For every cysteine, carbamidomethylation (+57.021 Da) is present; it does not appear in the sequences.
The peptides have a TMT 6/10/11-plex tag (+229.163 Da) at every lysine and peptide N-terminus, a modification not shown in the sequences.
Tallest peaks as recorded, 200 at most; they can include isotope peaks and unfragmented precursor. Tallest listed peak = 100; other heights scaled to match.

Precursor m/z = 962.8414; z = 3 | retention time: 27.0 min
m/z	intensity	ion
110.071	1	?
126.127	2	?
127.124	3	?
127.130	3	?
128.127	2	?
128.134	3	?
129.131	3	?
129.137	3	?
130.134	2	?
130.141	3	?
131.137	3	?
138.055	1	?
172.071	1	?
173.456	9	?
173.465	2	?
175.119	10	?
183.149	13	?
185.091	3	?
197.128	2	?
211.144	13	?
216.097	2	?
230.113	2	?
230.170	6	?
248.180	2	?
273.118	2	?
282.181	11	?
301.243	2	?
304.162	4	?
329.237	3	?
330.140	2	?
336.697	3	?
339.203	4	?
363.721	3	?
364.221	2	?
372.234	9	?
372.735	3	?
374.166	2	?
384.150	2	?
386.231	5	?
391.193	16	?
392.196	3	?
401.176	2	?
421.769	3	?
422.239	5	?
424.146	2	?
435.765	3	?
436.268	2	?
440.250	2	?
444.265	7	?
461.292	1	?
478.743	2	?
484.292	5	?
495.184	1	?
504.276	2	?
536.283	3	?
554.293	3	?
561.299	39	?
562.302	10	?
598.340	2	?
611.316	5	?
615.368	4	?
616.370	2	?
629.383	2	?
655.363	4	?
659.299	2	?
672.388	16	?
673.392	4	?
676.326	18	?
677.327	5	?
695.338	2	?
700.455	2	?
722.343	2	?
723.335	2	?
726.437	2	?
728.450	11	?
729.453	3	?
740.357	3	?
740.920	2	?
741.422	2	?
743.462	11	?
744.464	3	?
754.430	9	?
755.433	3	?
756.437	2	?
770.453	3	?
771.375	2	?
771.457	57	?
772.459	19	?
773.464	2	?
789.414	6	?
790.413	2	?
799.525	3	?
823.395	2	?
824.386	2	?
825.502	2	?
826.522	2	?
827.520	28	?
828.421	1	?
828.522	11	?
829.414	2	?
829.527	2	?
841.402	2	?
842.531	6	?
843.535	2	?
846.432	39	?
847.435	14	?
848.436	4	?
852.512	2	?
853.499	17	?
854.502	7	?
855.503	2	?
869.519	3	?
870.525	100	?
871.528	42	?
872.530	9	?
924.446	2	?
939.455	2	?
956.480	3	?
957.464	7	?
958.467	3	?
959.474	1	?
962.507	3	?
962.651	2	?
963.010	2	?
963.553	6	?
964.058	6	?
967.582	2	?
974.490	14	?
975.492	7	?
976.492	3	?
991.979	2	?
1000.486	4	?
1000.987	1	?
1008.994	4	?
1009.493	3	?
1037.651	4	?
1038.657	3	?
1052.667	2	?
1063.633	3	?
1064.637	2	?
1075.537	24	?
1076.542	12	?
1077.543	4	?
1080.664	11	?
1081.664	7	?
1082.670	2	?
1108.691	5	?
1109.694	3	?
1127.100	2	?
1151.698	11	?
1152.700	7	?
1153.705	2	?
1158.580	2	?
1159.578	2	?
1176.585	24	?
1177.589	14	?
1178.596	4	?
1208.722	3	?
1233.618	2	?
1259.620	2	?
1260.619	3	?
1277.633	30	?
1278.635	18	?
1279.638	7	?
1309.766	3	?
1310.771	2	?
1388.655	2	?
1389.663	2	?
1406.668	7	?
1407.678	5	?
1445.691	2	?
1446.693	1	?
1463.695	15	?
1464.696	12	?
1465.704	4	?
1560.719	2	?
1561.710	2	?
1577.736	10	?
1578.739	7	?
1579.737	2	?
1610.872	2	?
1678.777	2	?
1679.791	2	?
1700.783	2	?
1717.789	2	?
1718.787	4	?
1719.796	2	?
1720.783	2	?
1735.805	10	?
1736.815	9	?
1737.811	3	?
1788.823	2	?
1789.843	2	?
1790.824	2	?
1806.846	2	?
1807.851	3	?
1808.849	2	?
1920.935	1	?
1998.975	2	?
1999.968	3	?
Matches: unknown
Neutral mass: 2885.502 Da

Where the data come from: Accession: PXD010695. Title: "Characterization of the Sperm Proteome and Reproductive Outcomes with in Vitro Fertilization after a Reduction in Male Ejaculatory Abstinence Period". Source species: Homo sapiens. The protease used was trypsin. The spectra come from Orbitrap Fusion, and fragmentation was by HCD.